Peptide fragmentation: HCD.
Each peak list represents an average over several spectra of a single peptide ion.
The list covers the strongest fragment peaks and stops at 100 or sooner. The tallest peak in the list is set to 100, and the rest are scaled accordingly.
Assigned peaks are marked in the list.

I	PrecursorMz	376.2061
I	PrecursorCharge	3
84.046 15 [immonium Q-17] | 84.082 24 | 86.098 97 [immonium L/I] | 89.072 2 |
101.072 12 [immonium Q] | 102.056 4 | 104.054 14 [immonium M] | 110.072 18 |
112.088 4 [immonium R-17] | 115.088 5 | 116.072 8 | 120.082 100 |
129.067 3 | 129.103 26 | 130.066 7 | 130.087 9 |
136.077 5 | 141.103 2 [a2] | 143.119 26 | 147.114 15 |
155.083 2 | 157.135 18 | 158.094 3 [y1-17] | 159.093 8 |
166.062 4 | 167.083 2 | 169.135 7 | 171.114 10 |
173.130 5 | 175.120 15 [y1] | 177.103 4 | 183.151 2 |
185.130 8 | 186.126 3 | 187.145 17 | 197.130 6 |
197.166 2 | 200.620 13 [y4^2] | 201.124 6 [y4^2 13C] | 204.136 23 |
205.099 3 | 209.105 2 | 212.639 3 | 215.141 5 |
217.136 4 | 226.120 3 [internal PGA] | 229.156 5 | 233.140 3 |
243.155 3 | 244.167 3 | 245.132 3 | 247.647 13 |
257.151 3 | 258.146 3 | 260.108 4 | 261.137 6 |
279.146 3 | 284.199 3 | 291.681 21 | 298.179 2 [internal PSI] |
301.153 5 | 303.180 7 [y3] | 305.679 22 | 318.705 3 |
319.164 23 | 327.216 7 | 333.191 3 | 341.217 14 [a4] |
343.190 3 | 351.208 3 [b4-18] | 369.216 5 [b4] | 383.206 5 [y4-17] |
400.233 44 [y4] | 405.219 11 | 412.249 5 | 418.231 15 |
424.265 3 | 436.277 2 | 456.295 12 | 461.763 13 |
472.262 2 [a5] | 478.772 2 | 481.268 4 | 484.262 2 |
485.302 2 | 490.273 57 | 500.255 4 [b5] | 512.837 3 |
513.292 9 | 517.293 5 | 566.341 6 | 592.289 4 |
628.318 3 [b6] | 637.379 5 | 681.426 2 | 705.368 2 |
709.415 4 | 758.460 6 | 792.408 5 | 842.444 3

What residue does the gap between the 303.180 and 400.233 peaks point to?
A difference of 97.053 is observed; it matches proline (P), residue mass 97.053.

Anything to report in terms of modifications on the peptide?
No modifications to list.

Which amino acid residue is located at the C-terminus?
R (arginine).

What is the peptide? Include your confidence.
APSIMQVPGAR (near certain)

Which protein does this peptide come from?
Glutamate-pyruvate aminotransferase AlaC (alaC, P77434), residues 223 to 233.

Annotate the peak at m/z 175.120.
Ion y1 is the peak at m/z 175.120: the last residue (R), charge 1+.

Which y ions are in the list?
y1, y3 and y4.